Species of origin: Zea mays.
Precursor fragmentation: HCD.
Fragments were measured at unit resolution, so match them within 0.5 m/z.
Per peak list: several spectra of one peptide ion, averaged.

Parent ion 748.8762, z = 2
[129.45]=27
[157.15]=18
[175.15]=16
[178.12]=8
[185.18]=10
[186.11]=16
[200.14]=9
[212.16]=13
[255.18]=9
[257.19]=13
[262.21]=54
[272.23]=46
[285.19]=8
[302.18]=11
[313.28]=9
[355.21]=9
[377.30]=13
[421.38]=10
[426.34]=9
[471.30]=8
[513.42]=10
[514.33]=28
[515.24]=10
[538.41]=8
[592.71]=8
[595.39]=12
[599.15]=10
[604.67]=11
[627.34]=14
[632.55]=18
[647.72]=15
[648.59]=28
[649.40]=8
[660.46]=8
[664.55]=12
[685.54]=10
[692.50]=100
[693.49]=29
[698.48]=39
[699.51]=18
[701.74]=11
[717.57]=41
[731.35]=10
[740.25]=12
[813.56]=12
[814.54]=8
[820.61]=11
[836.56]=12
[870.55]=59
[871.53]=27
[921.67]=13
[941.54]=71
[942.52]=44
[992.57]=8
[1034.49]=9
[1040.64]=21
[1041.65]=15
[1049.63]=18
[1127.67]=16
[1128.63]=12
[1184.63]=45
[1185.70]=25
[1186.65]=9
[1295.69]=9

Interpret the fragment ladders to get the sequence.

Given a precursor m/z of 748.8762 and a charge of 2+, the neutral mass equals 1495.738 Da.

y series from the C-terminal end, starting value H2O + H+ (19.018):
y1 175.15: +156.13 = R
y2 262.21: +87.06 = S
y3 377.30: +115.09 = D
y4 514.33: +137.03 = H
y6 698.48: +184.15 = a gap (could be A + L/I, or P + S, in either order)
y7 813.56: +115.08 = D
y8 870.55: +56.99 = G
y9 941.54: +70.99 = A
y10 1040.64: +99.10 = V
y11 1127.67: +87.03 = S
y12 1184.63: +56.96 = G
Going from the last y ion to the whole peptide (MH+): 312.12 = a mass that would fit R + R

The b ladder begins at 1.007 (a proton) and is read from the N-terminus:
b2 185.18: +184.17 = a gap (could be A + L/I, or P + S, in either order)
b3 313.28: +128.10 = K/Q

Result: [184.17](K/Q)GSVAGD[184.15]HDSR, incomplete where a mass is shown.

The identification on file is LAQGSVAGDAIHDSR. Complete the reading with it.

184.17 = LA (calculated 184.121)
184.15 = AI (calculated 184.121)
Calculated mass 1495.738 Da; observed 1495.738 Da.

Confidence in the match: 99%
Annotated peaks:
- y14²⁺, 692.50
- y9, 941.54
- y8, 870.55
- y2, 262.21
- y12, 1184.63
- y9+i, 942.52
- y6, 698.48
- y4, 514.33
- y8+i, 871.53
- y12+i, 1185.70
- y10, 1040.64
- y6+i, 699.51
- a2 or y1-H2O, 157.15
- y11, 1127.67
- y1, 175.15
- y10+i, 1041.65
- y5 or b7, 627.34
- y3, 377.30
- precursor-H2O²⁺, 740.25
- y11+i, 1128.63
- y7, 813.56
- y4+i, 515.24
- b2, 185.18
- y13-NH3, 1295.69
- b3, 313.28
- a3, 285.19
- b6-H2O, 538.41
- y9²⁺, 471.30